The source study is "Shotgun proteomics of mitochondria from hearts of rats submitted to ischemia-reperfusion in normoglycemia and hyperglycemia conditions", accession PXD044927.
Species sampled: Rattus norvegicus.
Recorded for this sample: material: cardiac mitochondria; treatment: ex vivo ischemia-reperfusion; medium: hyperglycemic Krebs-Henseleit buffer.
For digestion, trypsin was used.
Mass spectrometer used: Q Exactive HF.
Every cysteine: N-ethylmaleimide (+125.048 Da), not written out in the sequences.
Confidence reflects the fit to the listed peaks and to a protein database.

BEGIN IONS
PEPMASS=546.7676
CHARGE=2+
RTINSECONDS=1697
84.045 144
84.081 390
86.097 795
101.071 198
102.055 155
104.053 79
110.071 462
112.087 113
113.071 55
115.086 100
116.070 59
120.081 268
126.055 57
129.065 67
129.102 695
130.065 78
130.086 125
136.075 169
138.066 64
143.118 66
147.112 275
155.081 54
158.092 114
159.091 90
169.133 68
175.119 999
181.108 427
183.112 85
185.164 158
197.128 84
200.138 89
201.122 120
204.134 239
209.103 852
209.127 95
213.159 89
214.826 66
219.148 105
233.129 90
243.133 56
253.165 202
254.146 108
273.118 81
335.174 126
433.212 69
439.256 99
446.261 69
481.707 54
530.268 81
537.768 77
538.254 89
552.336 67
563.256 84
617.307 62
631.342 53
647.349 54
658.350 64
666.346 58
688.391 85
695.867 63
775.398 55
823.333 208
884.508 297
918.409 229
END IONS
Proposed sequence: LRMESWDR (firm)
Modifications: none
Precursor mass error: +2.2 ppm
Share of listed intensity explained: 33%
Bonds covered: 4 of 7
Protein's organism: Rattus norvegicus
Precursor neutral mass: 1091.521 Da
Order taken from the database: L1-R2, M3-E4, W6-D7
Annotated peaks: 84.045 -> E-H2O immonium, 86.097 -> L/I immonium, 102.055 -> E immonium, 104.053 -> M immonium, 112.087 -> R-NH3 immonium, 158.092 -> y1-NH3, 159.091 -> W immonium, 175.119 -> y1, 253.165 -> b2-NH3, 273.118 -> y2-NH3, 481.707 -> y7-NH3 2+, 530.268 -> b4, 538.254 -> prec-NH3 2+, 563.256 -> y4, 617.307 -> b5, 823.333 -> y6, 918.409 -> b7